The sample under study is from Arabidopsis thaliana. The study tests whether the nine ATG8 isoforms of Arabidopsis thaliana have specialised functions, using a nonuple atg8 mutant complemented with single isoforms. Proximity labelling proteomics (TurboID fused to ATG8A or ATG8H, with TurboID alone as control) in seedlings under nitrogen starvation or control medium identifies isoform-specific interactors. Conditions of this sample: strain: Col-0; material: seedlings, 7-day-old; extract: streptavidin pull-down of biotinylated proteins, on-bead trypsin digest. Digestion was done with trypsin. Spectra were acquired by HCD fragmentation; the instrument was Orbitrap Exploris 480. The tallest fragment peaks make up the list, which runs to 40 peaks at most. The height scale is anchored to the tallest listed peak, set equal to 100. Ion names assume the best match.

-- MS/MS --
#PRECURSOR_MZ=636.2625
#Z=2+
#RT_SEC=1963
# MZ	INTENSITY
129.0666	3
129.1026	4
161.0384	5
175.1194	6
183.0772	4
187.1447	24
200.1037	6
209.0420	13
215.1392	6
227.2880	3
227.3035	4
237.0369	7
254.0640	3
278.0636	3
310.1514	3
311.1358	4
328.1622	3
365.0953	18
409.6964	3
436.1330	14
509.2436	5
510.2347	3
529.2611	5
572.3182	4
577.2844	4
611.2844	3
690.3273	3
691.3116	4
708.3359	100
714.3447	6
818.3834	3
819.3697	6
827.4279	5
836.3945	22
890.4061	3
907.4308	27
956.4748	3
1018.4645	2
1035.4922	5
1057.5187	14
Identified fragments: y1 +R at 175.1194, y4 +TM(diox)A at 510.2347, y5 +T at 611.2844, y6 +P at 708.3359, y7 +Q at 836.3945, y8 +A at 907.4308, y9 +Q at 1035.4922, b2 +SC(mmts) at 237.0369, b3 +Q at 365.0953, b4 +A at 436.1330, y6-H2O at 690.3273, y6-NH3 at 691.3116, y7-H2O at 818.3834, y7-NH3 at 819.3697, y7-H2O++ at 409.6964, y8-NH3 at 890.4061, y9-NH3 at 1018.4645, y9-H2O++ at 509.2436, a2 at 209.0420, internal QA at 200.1037, internal C(mmts)Q at 278.0636, internal QAQ at 328.1622
Best candidate: SC(mmts)QAQPTTM(diox)AR
Chance of being right: 85%
Modifications: methylthio (MMTS) blocking on C2 and dioxidation on M9
Molecular formula: C47H82N16O19S3
Mass error: +0.0 ppm
Explained intensity: 72%
Backbone bonds with an ion: 7 of 10
Source protein: Kappa-casein (CSN3, P02668)
Residues: 108-118
Precursor neutral mass: 1270.510 Da
Residues the ladder does not order: S1-C2, T8-A10